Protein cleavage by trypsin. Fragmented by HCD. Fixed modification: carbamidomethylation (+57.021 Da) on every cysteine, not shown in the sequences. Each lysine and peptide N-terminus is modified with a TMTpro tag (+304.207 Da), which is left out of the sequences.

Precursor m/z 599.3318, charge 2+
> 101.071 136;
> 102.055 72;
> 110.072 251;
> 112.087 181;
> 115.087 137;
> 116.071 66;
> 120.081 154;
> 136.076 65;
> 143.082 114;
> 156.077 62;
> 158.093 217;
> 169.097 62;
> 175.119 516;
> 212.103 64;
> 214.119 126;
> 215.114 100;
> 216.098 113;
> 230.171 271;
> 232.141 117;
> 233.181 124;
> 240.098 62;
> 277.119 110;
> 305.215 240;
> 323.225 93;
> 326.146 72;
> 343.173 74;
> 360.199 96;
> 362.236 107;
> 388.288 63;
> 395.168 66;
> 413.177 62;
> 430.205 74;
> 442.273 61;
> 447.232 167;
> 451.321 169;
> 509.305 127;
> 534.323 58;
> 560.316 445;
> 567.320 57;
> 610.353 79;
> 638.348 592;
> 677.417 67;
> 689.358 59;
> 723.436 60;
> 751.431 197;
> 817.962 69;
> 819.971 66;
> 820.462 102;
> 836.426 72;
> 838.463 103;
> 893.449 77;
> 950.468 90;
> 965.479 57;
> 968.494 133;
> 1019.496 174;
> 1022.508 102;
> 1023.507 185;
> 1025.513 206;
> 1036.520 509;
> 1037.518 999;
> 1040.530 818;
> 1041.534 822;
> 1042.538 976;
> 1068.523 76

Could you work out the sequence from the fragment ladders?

The precursor at m/z 599.3318 with charge 2+ has a neutral mass of 1196.649 Da.

y ions read from the C-terminal end; the starting point is water plus a proton (19.018):
y1 175.119: +156.101 = R
y2 232.141: +57.022 = G
y3 360.199: +128.058 = Q
y4 447.232: +87.033 = S
y5 560.316: +113.084 = L/I
y6 689.358: +129.042 = E
y7 836.426: +147.068 = F
MH+ minus the last y ion: 361.23 = G with the terminal +304.21

b series read N-terminus first; origin at a proton (1.007):
b1 362.236: +361.229 = G with the terminal +304.21
b2 509.305: +147.069 = F
b3 638.348: +129.043 = E
b4 751.431: +113.083 = L/I
b5 838.463: +87.032 = S
From the final b ion to the full peptide (MH+, water subtracted): 341.18 = a gap (residues unknown)

The peptide in the match is GFEISQGR, at 1196.647 Da by calculation. The mass differences alone cannot distinguish L from I.

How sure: 0.99
Identified fragments: 101.071 [immonium Q], 102.055 [immonium E], 112.087 [immonium R-NH3], 120.081 [immonium F], 158.093 [y1-NH3], 175.119 [y1], 215.114 [y2-NH3], 232.141 [y2], 305.215 [intact tag], 343.173 [y3-NH3], 360.199 [y3], 362.236 [b1], 430.205 [y4-NH3], 447.232 [y4], 509.305 [b2], 560.316 [y5], 610.353 [a3], 638.348 [b3], 689.358 [y6], 723.436 [a4], 751.431 [b4], 836.426 [y7], 838.463 [b5]